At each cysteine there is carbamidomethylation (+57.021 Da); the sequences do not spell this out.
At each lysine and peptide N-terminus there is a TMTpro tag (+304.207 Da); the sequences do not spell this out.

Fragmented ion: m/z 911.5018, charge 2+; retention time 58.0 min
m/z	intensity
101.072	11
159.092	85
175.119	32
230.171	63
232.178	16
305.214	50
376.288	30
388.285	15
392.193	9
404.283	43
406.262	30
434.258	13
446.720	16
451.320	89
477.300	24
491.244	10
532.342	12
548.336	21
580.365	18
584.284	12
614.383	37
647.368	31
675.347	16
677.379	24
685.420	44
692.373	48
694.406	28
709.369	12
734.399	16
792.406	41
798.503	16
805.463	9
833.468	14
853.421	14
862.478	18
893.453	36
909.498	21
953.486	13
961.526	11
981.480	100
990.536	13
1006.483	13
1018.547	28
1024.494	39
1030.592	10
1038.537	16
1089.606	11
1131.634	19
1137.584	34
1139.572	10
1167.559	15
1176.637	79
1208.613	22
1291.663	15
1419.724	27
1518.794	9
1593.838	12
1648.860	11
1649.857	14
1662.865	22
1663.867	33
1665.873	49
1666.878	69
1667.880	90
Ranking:
1. TAAEDTMLAYK, low
2. TAAEDTMIAYK, low
Leucine and isoleucine cannot be told apart here.
Observed mass: 1820.989 Da
Peak annotations under the best match:
* 451.320 = y1+
* 614.383 = y2+
* 685.420 = y3+
* 798.503 = y4+
* 1030.592 = y6+
* 406.262 = b1+
* 477.300 = b2+
* 548.336 = b3+
* 677.379 = b4+
* 792.406 = b5+
* 893.453 = b6+
* 1024.494 = b7+
* 1137.584 = b8+
* 1208.613 = b9+
* 1006.483 = b7-H2O+
* 305.214 = tag ion

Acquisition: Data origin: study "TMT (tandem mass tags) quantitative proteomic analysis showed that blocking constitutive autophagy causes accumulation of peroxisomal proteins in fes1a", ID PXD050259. Organism(s): Arabidopsis thaliana. Sample details: material: seedlings; medium: MS solid medium. Digested with trypsin. Instrument: Q Exactive HF, HCD.